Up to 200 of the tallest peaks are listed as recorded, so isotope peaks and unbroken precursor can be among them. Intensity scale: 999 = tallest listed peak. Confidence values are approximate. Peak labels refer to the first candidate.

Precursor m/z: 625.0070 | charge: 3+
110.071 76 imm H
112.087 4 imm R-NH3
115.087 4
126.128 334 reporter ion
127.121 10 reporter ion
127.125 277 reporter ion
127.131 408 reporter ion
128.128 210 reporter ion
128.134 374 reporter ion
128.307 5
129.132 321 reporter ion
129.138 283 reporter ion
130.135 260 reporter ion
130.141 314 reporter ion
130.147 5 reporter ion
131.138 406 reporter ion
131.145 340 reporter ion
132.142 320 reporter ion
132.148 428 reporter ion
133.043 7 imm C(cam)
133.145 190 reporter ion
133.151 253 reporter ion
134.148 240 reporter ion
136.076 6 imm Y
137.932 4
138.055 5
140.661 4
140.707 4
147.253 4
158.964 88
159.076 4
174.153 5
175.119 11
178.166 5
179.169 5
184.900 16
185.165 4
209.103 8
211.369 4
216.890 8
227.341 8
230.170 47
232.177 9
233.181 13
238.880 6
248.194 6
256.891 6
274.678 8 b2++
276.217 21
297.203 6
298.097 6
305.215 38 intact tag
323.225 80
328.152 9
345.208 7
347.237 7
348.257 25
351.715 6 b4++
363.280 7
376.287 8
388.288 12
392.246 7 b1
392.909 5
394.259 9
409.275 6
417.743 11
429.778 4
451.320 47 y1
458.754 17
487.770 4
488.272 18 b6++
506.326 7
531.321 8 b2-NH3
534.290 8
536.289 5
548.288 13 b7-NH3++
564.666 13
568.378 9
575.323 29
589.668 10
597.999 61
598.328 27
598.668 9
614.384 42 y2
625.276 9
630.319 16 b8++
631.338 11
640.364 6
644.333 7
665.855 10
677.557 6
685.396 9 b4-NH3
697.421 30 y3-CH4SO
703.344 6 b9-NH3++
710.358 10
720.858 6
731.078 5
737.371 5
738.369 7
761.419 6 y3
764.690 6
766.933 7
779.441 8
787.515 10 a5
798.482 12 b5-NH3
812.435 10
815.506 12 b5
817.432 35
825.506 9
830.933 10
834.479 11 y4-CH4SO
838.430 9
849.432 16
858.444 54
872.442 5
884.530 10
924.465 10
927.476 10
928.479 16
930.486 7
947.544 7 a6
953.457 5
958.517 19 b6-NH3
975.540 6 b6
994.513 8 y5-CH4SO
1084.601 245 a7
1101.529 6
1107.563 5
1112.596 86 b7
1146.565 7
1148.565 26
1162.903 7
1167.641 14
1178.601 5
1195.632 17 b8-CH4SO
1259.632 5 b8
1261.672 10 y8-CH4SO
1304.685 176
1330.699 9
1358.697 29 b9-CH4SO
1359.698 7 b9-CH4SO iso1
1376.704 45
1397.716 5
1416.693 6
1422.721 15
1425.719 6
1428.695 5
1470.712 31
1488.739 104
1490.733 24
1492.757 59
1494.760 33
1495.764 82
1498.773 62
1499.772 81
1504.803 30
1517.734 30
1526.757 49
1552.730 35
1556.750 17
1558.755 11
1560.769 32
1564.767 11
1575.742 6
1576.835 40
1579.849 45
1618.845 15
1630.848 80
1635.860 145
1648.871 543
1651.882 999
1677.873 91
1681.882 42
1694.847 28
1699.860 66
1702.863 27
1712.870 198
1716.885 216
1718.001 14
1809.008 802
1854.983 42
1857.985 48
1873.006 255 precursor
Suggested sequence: (+304.21)-SRPGLC(+57.02)HM(+15.99)YK(+304.21) (confidence 90%)
Mods: a TMTpro tag on the N-terminus, carbamidomethylation on C6, oxidation on M8 and a TMTpro tag on K10
Formula: C69[13C]14H135N19[15N]4O21S2
Explained intensity: 52%
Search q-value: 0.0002
Organism: Rattus norvegicus

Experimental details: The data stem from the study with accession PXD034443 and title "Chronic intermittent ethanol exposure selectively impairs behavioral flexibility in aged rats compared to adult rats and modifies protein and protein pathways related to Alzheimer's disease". In terms of species, the sample is from Rattus norvegicus. Recorded for this sample: material: hippocampus; time: young adult (8 weeks old at start); tmt mix: ethanol gavage and water gavage rats; fraction: 14. The sample was digested using trypsin. Run on Q Exactive HF.